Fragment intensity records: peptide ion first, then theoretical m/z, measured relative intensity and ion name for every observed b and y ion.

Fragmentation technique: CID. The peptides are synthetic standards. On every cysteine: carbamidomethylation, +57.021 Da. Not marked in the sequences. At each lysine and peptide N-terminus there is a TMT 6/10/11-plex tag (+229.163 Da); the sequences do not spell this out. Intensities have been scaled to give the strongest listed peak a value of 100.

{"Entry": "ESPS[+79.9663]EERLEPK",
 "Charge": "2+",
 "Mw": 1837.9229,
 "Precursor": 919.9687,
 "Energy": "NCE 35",
 "ions": [[473.328,2,"y2"],[732.334,1,"b10 2+"],[871.556,100,"y5"],[1366.609,1,"b9"]]}

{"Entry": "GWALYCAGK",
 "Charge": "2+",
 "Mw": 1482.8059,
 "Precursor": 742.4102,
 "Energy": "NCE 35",
 "ions": [[287.192,16,"b1"],[332.686,1,"y4 2+"],[376.276,20,"y1"],[433.297,31,"y2"],[473.271,44,"b2"],[504.334,34,"y3"],[544.308,72,"b3"],[657.392,87,"b4"],[664.365,83,"y4"],[820.456,54,"b5"],[827.428,100,"y5"],[940.512,65,"y6"],[980.486,30,"b6"],[1011.549,58,"y7"],[1051.523,24,"b7"],[1108.545,13,"b8"],[1197.629,19,"y8"]]}

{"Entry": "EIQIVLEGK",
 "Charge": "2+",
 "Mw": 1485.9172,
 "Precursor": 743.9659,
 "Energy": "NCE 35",
 "ions": [[359.213,58,"b1"],[376.276,17,"y1"],[433.297,100,"y2"],[444.292,13,"y6 2+"],[472.297,44,"b2"],[562.340,57,"y3"],[564.863,2,"y8 2+"],[600.355,83,"b3"],[675.424,89,"y4"],[713.440,91,"b4"],[774.492,94,"y5"],[812.508,89,"b5"],[887.576,53,"y6"],[925.592,53,"b6"],[1015.635,55,"y7"],[1054.635,74,"b7"],[1111.656,12,"b8"],[1128.719,48,"y8"]]}

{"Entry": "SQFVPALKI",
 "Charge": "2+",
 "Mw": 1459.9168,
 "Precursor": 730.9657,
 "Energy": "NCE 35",
 "ions": [[317.202,6,"b1"],[385.771,2,"y5 2+"],[445.261,13,"b2"],[489.360,12,"y2"],[572.868,3,"y8 2+"],[592.329,38,"b3"],[602.444,8,"y3"],[665.418,52,"b8 2+"],[673.481,5,"y4"],[691.398,72,"b4"],[770.534,100,"y5"],[788.450,1,"b5"],[859.488,5,"b6"],[869.602,16,"y6"],[972.572,7,"b7"],[1016.671,12,"y7"],[1144.729,6,"y8"]]}